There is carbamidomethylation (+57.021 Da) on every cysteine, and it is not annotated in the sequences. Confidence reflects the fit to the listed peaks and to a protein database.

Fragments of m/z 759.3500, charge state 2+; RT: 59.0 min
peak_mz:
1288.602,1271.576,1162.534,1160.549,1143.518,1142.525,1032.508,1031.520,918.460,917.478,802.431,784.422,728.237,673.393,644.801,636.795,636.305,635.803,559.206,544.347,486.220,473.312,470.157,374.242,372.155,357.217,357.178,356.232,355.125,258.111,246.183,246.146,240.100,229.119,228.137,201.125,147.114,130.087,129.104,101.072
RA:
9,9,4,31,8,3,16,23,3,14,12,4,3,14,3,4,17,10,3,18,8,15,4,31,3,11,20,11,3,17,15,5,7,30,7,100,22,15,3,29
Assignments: 147.11: y1 +K | 246.18: y2 +V | 374.24: y3 +Q | 473.31: y4 +V | 544.35: y5 +A | 673.39: y6 +E | 802.43: y7 +E | 1031.52: y9 +ND | 1160.55: y10 +E | 1288.60: y11 +Q | 644.80: y11++ | 229.12: b2 +DI | 357.18: b3 +Q | 486.22: b4 +E | 129.10: y1-H2O | 130.09: y1-NH3 | 356.23: y3-H2O | 357.22: y3-NH3 | 784.42: y7-H2O | 1142.53: y10-H2O | 1143.52: y10-NH3 | 1271.58: y11-NH3 | 635.80: y11-H2O++ | 201.13: a2 | 228.14: internal-VQ | 240.10: internal-QE-H2O | 258.11: internal-QE | 372.16: internal-QEN | 101.07: immonium Q | 636.31: y11-H2O++ iso1
Match: DIQENDEEAVQVK isolated at M+1
ID confidence: 0.90
Mods: none; Calculated monoisotopic mass: 1515.7053 Da; Share of listed intensity explained: 90%; Bond coverage: 10 of 12; Species: Homo sapiens; Observed mass: 1516.685 Da (M+1 peak)

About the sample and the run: Sample organism: Homo sapiens. The sample: material: cell line. The proteins had been digested by trypsin. These are HCD spectra.